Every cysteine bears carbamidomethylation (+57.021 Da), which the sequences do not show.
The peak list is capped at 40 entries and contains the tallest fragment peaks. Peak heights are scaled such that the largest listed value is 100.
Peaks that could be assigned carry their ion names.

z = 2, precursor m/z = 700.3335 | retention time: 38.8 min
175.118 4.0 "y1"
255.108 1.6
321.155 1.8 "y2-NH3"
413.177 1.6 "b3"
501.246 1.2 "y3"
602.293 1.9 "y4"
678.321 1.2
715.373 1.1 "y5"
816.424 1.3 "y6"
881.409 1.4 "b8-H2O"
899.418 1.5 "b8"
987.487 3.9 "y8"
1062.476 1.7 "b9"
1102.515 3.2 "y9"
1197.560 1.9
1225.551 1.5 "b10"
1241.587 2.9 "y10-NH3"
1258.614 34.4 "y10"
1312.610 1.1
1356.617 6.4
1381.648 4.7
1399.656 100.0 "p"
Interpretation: [+26.0157]-DRDGNTLTYYR - 0.85; or another sequence or form - 0.15
Modified residues: an acetaldehyde adduct on the N-terminus | Calculated mass: 1398.6528 Da | Intensity explained: 91% | Bonds covered: 9 of 10 | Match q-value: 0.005 | Source protein: Complement component C9 (C9, P02748) | Location: 184-194 | Species: Homo sapiens | Precursor neutral mass: 1398.652 Da

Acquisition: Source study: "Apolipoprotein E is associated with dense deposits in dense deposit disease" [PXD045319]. The analysed material came from Homo sapiens. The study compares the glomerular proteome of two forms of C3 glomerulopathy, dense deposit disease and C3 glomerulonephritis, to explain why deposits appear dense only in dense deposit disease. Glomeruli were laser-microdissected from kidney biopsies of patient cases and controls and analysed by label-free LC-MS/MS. Recorded for this sample: material: laser-microdissected glomeruli (FFPE kidney biopsy); clinical group: dense deposit disease. Proteins were cut into peptides with trypsin.